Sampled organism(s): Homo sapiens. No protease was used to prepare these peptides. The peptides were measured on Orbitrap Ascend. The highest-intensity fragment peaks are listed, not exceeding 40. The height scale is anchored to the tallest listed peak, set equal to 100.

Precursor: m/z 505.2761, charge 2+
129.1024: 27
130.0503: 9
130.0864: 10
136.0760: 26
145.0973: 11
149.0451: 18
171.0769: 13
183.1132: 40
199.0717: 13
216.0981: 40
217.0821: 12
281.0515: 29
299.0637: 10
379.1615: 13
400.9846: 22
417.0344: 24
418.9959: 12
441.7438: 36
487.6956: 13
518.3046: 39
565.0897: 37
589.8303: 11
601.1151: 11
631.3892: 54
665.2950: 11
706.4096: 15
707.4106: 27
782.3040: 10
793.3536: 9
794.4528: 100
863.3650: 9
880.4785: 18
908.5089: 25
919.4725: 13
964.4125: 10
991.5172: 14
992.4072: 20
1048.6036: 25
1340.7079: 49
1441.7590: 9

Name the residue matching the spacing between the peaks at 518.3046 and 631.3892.
Spacing 113.0846 -> leucine or isoleucine (L/I), residue mass 113.0841.

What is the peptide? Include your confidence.
TNYITRNK - firm

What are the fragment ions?
y6: 794.4528
y5: 631.3892
b2: 216.0981
y4: 518.3046
y1-H2O: 129.1024
Imm-Y: 136.0760
b2-NH3: 199.0717
b3: 379.1615
y1-NH3: 130.0864

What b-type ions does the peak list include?
b2 and b3.

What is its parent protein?
Pescadillo homolog (PES1, O00541), residues 15 to 22.